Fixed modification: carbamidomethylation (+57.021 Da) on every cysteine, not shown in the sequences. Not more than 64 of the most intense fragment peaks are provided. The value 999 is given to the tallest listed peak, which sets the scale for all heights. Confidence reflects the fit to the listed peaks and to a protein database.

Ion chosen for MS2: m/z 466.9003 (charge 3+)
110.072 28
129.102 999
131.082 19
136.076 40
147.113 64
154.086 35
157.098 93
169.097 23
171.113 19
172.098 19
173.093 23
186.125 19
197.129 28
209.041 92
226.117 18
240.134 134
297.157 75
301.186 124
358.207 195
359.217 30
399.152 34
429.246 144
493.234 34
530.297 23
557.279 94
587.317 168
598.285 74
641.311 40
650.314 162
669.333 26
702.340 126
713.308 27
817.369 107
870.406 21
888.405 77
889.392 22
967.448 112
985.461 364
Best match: VGEKPAN[Deamidated]DGTAGPGK, 0.99
Mods: deamidation on N7 | Monoisotopic mass: 1397.6787 Da | Error: +0.3 ppm | Intensity explained: 84% | Bonds covered: 14 of 14 | Precursor neutral mass: 1397.679 Da | Residues the ladder does not order: none
What each peak is: 129.102 = a(2), 985.461 = y(11), 358.207 = y(4), 587.317 = y(7), 650.314 = y(14)(2+), 429.246 = y(5), 702.340 = y(8), 301.186 = y(3), 967.448 = y(11)-H2O, 817.369 = y(9), 557.279 = y(12)(2+), 157.098 = b(2), 888.405 = y(10), 598.285 = b(13)(2+), 147.113 = y(1), 641.311 = y(14)-H2O(2+), 399.152 = PAN[Deamidated]D internal, 493.234 = y(11)(2+), 169.097 = PA internal, 530.297 = y(6), 173.093 = TA internal, 870.406 = y(10)-H2O, 186.125 = y(2)-H2O

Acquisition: The sample was obtained from Amycolatopsis mediterranei S699. Conditions of this sample: material: cells. Cleaved with trypsin. Acquisition was done on Q Exactive.